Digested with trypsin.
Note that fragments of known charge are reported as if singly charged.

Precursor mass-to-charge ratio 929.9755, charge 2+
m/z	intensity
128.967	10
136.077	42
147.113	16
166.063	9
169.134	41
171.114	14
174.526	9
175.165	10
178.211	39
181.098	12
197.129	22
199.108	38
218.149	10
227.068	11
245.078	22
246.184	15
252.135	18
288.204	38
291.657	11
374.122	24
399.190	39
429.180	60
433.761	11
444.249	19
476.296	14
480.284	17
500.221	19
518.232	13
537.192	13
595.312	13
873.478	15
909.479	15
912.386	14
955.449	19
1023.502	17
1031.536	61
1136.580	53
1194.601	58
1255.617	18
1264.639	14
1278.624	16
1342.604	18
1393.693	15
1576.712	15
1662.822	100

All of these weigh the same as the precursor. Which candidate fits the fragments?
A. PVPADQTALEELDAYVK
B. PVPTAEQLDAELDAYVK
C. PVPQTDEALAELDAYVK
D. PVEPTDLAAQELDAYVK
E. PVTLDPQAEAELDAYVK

(B)
Matched b and y fragment ions: 7 for A, 10 for B, 7 for C, 7 for D and 7 for E.

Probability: 99%
Assignments: Imm-Y = 136.077, y1 = 147.113, a2 = 169.134, b2 = 197.129, y2 = 246.184, internal PTAE = 399.190, y4 = 480.284, b6 = 595.312, y9 = 1023.502, y10 = 1136.580, b12 = 1264.639, y12 = 1393.693, y15 = 1662.822